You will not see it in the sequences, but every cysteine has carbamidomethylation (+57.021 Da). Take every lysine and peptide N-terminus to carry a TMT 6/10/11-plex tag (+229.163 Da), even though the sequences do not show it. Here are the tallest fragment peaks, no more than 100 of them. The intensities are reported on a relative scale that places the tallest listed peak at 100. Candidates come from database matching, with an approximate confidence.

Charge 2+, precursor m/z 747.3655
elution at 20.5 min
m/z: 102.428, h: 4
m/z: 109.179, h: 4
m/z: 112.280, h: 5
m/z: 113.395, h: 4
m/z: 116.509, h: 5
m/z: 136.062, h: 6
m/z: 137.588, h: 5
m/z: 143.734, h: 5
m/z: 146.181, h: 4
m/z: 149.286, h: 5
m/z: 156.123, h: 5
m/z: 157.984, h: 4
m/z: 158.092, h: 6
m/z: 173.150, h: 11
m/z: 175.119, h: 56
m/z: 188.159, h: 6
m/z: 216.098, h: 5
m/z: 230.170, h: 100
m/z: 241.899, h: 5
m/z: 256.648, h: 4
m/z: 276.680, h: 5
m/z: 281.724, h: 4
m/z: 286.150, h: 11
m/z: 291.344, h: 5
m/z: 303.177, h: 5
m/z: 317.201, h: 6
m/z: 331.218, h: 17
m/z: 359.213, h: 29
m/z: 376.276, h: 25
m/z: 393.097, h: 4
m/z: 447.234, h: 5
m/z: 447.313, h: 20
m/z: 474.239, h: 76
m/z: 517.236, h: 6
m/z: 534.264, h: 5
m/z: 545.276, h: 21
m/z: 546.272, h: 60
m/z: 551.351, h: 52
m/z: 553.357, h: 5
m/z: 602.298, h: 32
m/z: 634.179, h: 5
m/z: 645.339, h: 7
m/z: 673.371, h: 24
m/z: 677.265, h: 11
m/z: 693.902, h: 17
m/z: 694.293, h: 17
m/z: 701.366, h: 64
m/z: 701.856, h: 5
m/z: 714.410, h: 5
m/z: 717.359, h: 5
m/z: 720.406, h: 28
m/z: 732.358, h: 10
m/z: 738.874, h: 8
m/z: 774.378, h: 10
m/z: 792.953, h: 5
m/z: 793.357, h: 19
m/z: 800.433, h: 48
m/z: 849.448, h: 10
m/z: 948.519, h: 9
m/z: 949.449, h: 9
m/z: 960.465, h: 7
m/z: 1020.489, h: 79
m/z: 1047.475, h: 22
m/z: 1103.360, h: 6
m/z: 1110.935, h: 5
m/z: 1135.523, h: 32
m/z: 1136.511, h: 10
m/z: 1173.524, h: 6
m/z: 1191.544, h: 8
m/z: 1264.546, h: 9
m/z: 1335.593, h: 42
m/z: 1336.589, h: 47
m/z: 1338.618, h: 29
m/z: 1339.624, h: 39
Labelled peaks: 158.092 y1-NH3; 175.119 y1; 216.098 SQ internal; 230.170 whole tag; 286.150 y2-NH3; 303.177 y2; 331.218 a1; 359.213 b1; 447.234 y4; 474.239 b2; 517.236 y5-NH3; 534.264 y5; 545.276 b3; 602.298 b4; 673.371 a5; 677.265 y6-NH3; 694.293 y6; 701.366 b5; 793.357 y7; 800.433 b6; 949.449 y9; 960.465 b7; 1020.489 y10; 1135.523 y11; 1191.544 b10
Interpretation: EDAGVVCSGSQR
P(correct): 99%
Monoisotopic mass: 1492.7143 Da | Error: +1.4 ppm | Intensity explained: 53% | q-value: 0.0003 | Organism: Rattus norvegicus | Residues the ladder does not order: G9-S10

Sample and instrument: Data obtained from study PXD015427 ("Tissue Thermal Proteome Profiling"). Sample origin: Rattus norvegicus. Cleavage enzyme: trypsin. Fragmentation was carried out by HCD, with Q Exactive as the instrument.